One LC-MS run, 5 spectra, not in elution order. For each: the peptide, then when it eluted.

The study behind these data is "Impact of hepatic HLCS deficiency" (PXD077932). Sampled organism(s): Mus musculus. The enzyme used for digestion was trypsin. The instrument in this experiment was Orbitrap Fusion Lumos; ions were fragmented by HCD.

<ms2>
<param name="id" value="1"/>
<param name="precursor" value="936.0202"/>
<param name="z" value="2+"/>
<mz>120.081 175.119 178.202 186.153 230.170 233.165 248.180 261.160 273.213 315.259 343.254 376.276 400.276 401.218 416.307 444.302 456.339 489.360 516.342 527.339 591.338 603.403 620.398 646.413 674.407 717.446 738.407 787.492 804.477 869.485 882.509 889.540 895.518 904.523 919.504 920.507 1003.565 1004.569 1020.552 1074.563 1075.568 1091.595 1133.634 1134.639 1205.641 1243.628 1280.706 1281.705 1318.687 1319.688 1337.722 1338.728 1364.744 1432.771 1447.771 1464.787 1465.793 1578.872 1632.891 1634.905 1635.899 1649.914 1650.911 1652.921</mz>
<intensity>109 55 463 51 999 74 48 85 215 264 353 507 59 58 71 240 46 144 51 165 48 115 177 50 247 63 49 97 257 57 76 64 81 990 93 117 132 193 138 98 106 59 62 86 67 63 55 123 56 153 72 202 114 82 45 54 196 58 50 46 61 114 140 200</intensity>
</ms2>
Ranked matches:
1. (tmt)-LTM(ox)FLTDSNNIK(tmt) | 99%
Peak annotations:
376.276 y1
489.360 y2
603.403 y3
717.446 y4
804.477 y5
919.504 y6
1020.552 y7
1133.634 y8
1280.706 y9
343.254 b1
444.302 b2
591.338 b3
738.407 b4
1464.787 y11-CH4SO
527.339 b3-CH4SO
674.407 b4-CH4SO
787.492 b5-CH4SO
1003.565 b7-CH4SO
1318.687 b10-CH4SO
315.259 a1
416.307 a2
120.081 immonium F
230.170 intact tag
1134.639 y8 iso1
Eluted at 65.0 min

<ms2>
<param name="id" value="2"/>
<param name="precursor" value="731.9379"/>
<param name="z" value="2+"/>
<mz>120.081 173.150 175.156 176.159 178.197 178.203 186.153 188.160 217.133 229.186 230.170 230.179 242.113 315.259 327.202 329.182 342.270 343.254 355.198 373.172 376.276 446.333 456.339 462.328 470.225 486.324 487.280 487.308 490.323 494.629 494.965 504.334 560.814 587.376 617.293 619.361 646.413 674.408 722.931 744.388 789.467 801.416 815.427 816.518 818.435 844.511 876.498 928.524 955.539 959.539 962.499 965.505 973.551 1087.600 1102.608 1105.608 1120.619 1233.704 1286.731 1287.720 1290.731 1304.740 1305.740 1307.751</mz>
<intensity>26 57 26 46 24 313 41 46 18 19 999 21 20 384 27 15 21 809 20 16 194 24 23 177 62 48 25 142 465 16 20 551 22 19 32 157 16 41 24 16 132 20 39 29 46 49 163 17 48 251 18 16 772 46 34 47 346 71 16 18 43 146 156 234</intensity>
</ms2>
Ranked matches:
1. (tmt)-LFPSGLDQK(tmt) | 99%
Peak annotations:
376.276 y1
504.334 y2
619.361 y3
789.467 y5
876.498 y6
973.551 y7
487.280 y7++
1120.619 y8
560.814 y8++
343.254 b1
490.323 b2
587.376 b3
674.408 b4
844.511 b6
959.539 b7
1087.600 b8
486.324 y2-H2O
487.308 y2-NH3
955.539 y7-H2O
1102.608 y8-H2O
315.259 a1
462.328 a2
646.413 a4
816.518 a6
722.931 precursor-H2O++
242.113 PSG internal
355.198 PSGL internal
373.172 SGLD internal
470.225 PSGLD internal
120.081 immonium F
230.170 intact tag
Eluted at 60.9 min

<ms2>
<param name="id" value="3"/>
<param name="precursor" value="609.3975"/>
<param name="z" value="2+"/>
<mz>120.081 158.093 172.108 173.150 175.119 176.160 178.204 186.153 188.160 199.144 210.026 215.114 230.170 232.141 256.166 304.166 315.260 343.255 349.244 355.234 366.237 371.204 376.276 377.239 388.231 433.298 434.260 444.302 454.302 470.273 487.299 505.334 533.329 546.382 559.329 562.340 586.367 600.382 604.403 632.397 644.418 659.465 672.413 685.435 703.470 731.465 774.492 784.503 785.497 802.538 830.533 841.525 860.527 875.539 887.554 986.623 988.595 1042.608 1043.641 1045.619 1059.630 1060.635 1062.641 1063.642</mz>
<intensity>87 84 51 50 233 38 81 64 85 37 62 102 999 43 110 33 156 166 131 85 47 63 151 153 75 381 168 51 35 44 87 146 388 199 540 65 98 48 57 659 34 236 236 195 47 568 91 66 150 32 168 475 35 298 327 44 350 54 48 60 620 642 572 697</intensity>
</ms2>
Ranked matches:
1. (tmt)-ITDIIGK(tmt) | 98%
Peak annotations:
376.276 y1
433.298 y2
546.382 y3
659.465 y4
774.492 y5
875.539 y6
343.255 b1
444.302 b2
559.329 b3
672.413 b4
785.497 b5
315.260 a1
644.418 a4
230.170 intact tag
Eluted at 60.7 min

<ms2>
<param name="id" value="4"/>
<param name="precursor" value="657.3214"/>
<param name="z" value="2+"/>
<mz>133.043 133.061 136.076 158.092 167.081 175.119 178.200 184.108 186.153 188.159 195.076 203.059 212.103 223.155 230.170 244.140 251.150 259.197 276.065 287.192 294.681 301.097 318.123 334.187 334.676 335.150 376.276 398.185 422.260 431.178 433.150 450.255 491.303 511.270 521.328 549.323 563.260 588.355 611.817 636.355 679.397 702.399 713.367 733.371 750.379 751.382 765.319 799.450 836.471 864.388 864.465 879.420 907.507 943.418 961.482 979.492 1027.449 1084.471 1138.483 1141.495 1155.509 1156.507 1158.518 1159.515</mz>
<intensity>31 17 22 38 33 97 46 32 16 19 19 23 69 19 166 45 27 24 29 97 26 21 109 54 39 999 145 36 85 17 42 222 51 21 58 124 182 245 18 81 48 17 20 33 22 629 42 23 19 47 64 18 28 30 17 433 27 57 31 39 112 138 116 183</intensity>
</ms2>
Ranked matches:
1. (tmt)-GYVSDIDC(cam)R | 99%
Peak annotations:
175.119 y1
335.150 y2
563.260 y4
765.319 y6
864.388 y7
1027.449 y8
287.192 b1
450.255 b2
549.323 b3
636.355 b4
751.382 b5
864.465 b6
979.492 b7
158.092 y1-NH3
318.123 y2-NH3
433.150 y3-NH3
733.371 b5-H2O
961.482 b7-H2O
259.197 a1
422.260 a2
521.328 a3
836.471 a6
276.065 DC(cam) internal
431.178 SDID internal
133.043 immonium C(cam)
136.076 immonium Y
230.170 intact tag
Eluted at 39.6 min

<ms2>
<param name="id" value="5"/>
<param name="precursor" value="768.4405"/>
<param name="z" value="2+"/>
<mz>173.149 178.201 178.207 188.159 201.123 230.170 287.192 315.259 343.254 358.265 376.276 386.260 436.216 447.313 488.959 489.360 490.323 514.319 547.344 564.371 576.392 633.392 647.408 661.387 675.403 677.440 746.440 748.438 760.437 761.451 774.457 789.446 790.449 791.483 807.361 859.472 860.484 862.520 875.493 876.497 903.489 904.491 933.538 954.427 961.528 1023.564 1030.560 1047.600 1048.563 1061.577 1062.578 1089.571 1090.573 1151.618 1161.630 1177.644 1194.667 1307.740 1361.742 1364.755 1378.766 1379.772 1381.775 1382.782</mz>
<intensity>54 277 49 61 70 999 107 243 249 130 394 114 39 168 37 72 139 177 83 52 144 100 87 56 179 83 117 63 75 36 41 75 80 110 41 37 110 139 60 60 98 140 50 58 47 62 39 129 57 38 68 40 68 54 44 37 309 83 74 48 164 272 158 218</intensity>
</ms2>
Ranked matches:
1. (tmt)-GVQFQNWAK(tmt) | 99%
Peak annotations:
376.276 y1
447.313 y2
633.392 y3
875.493 y5
287.192 b1
386.260 b2
514.319 b3
661.387 b4
789.446 b5
903.489 b6
1089.571 b7
358.265 a2
761.451 a5
1061.577 a7
230.170 intact tag
876.497 y5 iso1
Probable second peptide in the scan: (tmt)-IFGQANTSLK(tmt), 2+, precursor 768.96. Ions: y2 489.360, b2 490.323, b3 547.344, y3 576.392, b4 675.403, y4 677.440, b5 746.440, y5 791.483, b6 860.484, y6 862.520, b7 961.528, y8 1047.600, b8 1048.563, y9 1194.667
Eluted at 57.4 min